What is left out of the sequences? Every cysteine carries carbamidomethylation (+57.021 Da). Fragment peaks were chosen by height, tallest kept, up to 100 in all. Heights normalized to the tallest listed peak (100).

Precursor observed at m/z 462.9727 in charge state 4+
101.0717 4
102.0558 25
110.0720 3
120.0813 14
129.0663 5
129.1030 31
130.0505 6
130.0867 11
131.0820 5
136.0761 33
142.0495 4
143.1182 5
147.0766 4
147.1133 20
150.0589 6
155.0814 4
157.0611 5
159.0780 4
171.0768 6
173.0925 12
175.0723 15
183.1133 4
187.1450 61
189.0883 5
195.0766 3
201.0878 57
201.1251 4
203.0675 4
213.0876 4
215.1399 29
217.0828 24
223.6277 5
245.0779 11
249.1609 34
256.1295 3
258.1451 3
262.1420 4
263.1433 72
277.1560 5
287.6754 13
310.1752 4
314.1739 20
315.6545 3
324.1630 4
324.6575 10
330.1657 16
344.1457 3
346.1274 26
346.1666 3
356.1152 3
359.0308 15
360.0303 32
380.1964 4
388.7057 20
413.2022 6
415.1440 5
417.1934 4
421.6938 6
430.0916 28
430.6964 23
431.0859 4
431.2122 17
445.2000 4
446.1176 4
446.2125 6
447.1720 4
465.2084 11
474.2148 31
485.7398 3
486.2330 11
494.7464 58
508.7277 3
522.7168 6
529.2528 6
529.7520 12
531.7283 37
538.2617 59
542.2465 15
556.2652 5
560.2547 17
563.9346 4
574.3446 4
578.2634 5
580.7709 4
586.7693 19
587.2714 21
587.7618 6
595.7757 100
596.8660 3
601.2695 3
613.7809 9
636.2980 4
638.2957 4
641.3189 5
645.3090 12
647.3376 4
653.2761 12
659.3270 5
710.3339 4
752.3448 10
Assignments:
ion	m/z
imm. E	102.06
y1-H2O+	129.10
y1-NH3+	130.09
y1+	147.11
internal N(deam)S-CO	175.07
a2+	187.15
internal TD-CO	189.09
internal N(deam)S	203.07
internal PD	213.09
b2+	215.14
internal TD	217.08
internal DE	245.08
y2+	262.14
y4++	287.68
y8+++	330.17
internal DEV	344.15
internal TDE	346.13
y6-NH3++	380.20
y6++	388.71
b4-H2O+	413.20
internal N(deam)SPD	415.14
b4+	431.21
y8-H2O++	485.74
y8-NH3++	486.23
y8++	494.75
y9-H2O++	529.25
y9-NH3++	529.75
y9++	538.26
b5-H2O+	542.25
b5+	560.25
y4+	574.34
y10-H2O++	586.77
y10-H2O++ isotope	587.27
y10++	595.78
b6-H2O+	641.32
y11++	645.31
b6+	659.33
Best candidate: TLTDEVN(deam)SPDSDRRDK
How sure: high
Alternatives: n/a
Formula: C73H121N23O33 | Calculated monoisotopic mass: 1847.8497 Da | Error: +6.5 ppm | Matched intensity: 52% | Source protein: SWI/SNF complex subunit SMARCC2 (SMARCC2, Q8TAQ2) | Protein positions: 276-291 | Protein's organism: Homo sapiens

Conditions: The sample was sourced from Homo sapiens. Conditions of this sample: material: colorectal tissue, microdissected cells (FFPE); clinical group: adenoma. Proteins were subjected to digestion with trypsin. Fragmentation | HCD.